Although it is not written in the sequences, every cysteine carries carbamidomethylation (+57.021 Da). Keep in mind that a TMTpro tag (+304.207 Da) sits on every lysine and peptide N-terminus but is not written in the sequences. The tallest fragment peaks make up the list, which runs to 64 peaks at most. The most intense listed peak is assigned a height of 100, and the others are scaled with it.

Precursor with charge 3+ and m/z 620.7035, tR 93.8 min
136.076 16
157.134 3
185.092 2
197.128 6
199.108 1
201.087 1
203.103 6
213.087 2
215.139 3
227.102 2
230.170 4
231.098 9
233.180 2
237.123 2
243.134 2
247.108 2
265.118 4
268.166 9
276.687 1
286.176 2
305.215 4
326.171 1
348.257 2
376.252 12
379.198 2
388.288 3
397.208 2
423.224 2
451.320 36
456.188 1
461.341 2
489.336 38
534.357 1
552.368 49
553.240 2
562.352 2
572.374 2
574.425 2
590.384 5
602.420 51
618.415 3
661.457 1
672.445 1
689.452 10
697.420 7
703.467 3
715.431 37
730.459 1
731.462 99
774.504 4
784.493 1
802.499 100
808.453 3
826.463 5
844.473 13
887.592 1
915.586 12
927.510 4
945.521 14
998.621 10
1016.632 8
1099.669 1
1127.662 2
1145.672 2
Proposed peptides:
  ALIEAITEYTK, 0.99
Mods: only the fixed ones; Formula: C73[13C]14H144N14[15N]4O25; Mass error: -0.8 ppm; Matched intensity: 91%; Cleavages seen: 10 of 10; Neutral mass: 1859.089 Da; Specificity: one end was not made by the enzyme
Explained peaks: 451.32 -> y1, 552.37 -> y2, 276.69 -> y2++, 715.43 -> y3, 844.47 -> y4, 945.52 -> y5, 376.25 -> b1, 489.34 -> b2, 602.42 -> b3, 731.46 -> b4, 802.50 -> b5, 915.59 -> b6, 1016.63 -> b7, 1145.67 -> b8, 534.36 -> y2-H2O, 697.42 -> y3-H2O, 826.46 -> y4-H2O, 927.51 -> y5-H2O, 784.49 -> b5-H2O, 998.62 -> b7-H2O, 1127.66 -> b8-H2O, 348.26 -> a1, 461.34 -> a2, 574.43 -> a3, 703.47 -> a4, 774.50 -> a5, 887.59 -> a6, 197.13 -> int. IT-H2O, 201.09 -> int. EA, 203.10 -> int. TE-CO, 213.09 -> int. TE-H2O, 215.14 -> int. IT, 231.10 -> int. TE, 237.12 -> int. YT-CO, 243.13 -> int. IE, 247.11 -> int. YT-H2O, 265.12 -> int. YT, 268.17 -> int. AIT-H2O, 286.18 -> int. AIT, 136.08 -> imm. Y, 305.22 -> whole tag

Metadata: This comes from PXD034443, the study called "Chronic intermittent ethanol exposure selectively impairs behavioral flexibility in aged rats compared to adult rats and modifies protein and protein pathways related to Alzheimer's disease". This one is from Rattus norvegicus. Proteins were cut into peptides with trypsin. Instrument of acquisition: Q Exactive HF.